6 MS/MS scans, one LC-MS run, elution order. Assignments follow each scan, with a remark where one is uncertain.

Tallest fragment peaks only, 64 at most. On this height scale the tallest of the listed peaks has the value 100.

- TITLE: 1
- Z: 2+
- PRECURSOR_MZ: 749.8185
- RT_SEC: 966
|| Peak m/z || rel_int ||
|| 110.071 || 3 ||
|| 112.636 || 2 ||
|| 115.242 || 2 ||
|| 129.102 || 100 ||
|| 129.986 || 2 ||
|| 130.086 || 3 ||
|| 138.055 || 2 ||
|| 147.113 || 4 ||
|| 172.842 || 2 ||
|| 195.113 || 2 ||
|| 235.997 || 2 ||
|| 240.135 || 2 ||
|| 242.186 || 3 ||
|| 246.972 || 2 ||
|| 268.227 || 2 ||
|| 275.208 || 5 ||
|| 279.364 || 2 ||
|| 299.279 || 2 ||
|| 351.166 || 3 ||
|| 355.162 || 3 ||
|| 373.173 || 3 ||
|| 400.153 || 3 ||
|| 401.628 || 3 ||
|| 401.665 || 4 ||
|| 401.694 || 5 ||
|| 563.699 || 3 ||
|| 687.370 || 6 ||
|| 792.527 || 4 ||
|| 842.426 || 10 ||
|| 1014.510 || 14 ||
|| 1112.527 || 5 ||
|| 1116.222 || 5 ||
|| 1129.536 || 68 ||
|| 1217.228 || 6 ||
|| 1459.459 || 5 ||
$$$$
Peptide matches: unidentified
Measured neutral mass: 1497.622 Da

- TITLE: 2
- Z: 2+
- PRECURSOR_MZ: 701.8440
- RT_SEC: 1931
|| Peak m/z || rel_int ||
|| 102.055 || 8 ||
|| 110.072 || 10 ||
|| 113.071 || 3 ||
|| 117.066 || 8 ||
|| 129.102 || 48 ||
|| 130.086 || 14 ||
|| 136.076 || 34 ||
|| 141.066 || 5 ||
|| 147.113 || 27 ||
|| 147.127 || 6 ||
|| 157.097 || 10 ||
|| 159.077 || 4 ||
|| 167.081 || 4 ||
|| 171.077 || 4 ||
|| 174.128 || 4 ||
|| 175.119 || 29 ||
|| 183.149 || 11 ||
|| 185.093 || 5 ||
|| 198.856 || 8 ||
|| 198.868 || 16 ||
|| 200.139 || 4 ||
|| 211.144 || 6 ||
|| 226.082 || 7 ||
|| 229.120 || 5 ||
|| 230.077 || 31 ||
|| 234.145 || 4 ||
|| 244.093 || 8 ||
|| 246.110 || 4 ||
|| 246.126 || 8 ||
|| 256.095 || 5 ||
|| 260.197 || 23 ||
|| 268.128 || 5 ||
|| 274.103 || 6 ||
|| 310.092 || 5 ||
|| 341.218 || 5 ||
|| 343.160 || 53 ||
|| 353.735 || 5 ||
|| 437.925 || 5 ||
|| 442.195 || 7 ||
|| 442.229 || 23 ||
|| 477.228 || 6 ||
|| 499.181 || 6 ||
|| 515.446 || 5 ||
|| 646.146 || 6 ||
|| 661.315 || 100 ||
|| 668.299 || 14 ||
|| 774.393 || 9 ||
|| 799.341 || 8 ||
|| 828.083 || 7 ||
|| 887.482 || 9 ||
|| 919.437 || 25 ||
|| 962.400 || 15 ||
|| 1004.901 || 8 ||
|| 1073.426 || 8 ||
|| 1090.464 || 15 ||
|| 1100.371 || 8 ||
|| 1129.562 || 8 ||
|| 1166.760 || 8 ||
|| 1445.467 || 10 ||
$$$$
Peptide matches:
1) ASENNLIPSSGGEK (confidence 0.90)
Molecular formula: C57H95N17O24 | Theoretical neutral mass: 1401.6736 Da | Mass error: -0.1 ppm | Backbone bonds with an ion: 6 of 13 | Measured neutral mass: 1401.673 Da
Assignments:
y1+ 147.11
y5+ 477.23
y7+ 661.32
y8+ 774.39
y9+ 887.48
b2+ 159.08
y1-H2O+ 129.10
y1-NH3+ 130.09
b2-H2O+ 141.07
b5-NH3+ 499.18
int GGE-H2O 226.08
int GGE 244.09
int NLI 341.22
immonium E 102.06

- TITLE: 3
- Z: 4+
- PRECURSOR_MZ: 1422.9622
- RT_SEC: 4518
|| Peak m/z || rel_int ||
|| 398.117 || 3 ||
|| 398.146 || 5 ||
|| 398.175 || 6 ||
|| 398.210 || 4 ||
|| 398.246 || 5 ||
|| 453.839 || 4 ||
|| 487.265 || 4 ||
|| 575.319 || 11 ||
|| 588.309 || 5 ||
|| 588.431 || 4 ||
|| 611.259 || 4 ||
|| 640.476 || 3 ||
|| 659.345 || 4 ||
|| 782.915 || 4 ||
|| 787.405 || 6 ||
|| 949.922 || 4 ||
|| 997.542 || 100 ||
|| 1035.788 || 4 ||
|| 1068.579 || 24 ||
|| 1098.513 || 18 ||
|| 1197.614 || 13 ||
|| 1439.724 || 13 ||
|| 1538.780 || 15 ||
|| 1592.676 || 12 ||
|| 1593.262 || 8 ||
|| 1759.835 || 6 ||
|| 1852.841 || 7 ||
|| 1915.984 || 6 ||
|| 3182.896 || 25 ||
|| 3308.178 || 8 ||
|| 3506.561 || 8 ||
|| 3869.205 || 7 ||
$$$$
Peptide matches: unidentified
Measured neutral mass: 5687.820 Da

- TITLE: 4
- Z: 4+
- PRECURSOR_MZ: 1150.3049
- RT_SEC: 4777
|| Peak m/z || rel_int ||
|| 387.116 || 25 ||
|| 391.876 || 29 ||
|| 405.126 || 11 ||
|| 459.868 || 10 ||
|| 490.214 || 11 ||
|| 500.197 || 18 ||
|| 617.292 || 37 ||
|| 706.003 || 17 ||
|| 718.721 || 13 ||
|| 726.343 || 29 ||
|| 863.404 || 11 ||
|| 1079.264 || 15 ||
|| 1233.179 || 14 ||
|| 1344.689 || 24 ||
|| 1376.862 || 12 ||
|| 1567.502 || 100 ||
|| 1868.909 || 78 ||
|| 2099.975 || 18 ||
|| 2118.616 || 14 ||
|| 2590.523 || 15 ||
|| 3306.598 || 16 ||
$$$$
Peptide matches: not identified
Measured neutral mass: 4597.190 Da

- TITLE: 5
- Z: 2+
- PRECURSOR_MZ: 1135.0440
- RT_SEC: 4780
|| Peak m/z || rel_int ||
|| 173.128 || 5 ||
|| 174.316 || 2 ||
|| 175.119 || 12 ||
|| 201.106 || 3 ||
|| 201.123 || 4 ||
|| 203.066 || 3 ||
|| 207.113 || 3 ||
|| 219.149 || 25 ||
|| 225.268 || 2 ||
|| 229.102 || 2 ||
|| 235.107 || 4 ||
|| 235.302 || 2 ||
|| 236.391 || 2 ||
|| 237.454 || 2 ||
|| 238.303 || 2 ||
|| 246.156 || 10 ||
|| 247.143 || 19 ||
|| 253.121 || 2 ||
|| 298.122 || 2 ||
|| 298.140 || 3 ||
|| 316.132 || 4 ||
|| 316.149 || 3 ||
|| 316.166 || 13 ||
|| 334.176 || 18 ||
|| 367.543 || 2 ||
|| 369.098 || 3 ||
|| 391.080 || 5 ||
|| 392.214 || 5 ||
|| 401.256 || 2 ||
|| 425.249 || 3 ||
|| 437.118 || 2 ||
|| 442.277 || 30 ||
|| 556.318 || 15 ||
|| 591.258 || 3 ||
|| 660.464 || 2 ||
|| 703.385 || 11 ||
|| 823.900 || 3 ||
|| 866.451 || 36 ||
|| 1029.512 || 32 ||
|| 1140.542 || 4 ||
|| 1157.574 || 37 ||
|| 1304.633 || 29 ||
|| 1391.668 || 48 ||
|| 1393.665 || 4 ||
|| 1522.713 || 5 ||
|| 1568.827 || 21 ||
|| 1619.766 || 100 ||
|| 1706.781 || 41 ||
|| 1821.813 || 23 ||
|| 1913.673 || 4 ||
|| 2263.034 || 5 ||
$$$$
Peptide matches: no peptide assigned
Measured neutral mass: 2268.073 Da
Several fragments fit a peptide of similar m/z: VFSLDSPMSFQYYFNPVAR (2+, m/z 1134.54): y1+ 175.12, y2+ 246.16, b2+ 247.14, b3+ 334.18, y4+ 442.28, y5+ 556.32, y6+ 703.39, y7+ 866.45, y8+ 1029.51, y9+ 1157.57, y11+ 1391.67, y12+ 1522.71, y13+ 1619.77

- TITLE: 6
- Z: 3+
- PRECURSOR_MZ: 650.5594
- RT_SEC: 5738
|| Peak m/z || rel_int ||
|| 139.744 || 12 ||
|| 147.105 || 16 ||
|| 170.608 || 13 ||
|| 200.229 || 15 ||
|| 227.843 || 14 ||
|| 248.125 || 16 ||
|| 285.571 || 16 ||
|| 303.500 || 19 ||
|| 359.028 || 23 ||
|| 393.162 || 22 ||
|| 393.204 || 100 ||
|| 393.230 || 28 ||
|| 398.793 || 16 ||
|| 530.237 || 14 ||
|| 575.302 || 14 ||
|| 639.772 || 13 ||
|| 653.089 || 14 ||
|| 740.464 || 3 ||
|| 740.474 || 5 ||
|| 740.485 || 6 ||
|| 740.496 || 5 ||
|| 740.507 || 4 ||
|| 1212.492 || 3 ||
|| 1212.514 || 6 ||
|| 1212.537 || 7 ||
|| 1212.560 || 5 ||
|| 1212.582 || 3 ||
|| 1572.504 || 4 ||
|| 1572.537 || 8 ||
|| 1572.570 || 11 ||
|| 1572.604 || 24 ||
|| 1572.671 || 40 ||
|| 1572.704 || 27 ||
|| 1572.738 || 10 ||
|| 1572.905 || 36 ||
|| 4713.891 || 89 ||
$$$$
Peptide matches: none found
Measured neutral mass: 1948.656 Da

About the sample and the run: Taxon: Schistosoma mansoni. Recorded for this sample: material: esophageal fragment; time: adult, 45 days after mouse infection. Digestion of the proteins employed trypsin.